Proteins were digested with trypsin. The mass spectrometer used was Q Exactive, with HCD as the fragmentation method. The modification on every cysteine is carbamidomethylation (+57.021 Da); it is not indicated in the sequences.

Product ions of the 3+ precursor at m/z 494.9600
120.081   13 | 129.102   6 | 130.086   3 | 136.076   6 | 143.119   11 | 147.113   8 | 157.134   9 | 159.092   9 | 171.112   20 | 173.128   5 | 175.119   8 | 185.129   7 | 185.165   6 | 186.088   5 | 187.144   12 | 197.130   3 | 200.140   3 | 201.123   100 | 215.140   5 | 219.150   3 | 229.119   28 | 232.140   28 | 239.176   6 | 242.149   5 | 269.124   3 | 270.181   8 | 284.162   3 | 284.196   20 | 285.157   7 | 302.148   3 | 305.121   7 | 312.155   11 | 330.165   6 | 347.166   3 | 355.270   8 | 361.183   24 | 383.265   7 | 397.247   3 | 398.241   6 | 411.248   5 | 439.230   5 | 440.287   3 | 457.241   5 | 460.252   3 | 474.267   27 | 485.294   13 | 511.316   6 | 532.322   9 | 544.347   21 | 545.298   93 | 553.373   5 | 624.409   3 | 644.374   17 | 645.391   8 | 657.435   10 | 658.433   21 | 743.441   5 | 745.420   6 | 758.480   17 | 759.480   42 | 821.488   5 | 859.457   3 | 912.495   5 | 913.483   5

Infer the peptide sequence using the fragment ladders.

Precursor m/z = 494.9600, charge = 3+, neutral mass = 1481.858 Da.

Here is the y series, read from the C-terminus and starting from water plus a proton (19.018):
y1 175.119: +156.101 = R
y2 232.140: +57.021 = G
y3 361.183: +129.043 = E
y4 474.267: +113.084 = L/I
y5 545.298: +71.031 = A
y6 644.374: +99.076 = V
y7 745.420: +101.046 = T
y8 859.457: +114.037 = N
Interval from the last y ion to the full peptide (MH+): 623.41 = residues not identified by this step

b ladder, read from the N-terminal end, beginning with a proton (1.007):
b2 171.112: +170.105 = a gap that may be A + V, or G + L/I (this step gives no order)
b3 284.196: +113.084 = L/I
b4 383.265: +99.069 = V
b5 440.287: +57.022 = G
b6 553.373: +113.086 = L/I
b7 624.409: +71.036 = A

These singly charged ions give only part of the sequence: <170.105>LVGLANTVALEGR. Mass does not tell L from I, so L stands for either.

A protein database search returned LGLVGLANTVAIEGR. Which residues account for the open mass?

Gap 170.105 -> LG (170.106)
The peptide's calculated mass is 1481.857 Da.

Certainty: high
Assignments:
a2	143.119
b2	171.112
y1	175.119
y2	232.140
int(GLA)	242.149
int(GLV)	270.181
b3	284.196
a4	355.270
y3	361.183
b4	383.265
b5	440.287
y4-NH3	457.241
y4	474.267
y5	545.298
b6	553.373
b7	624.409
y6	644.374
y7	745.420
b9-H2O	821.488
y8	859.457
y9-H2O	912.495
y9-NH3	913.483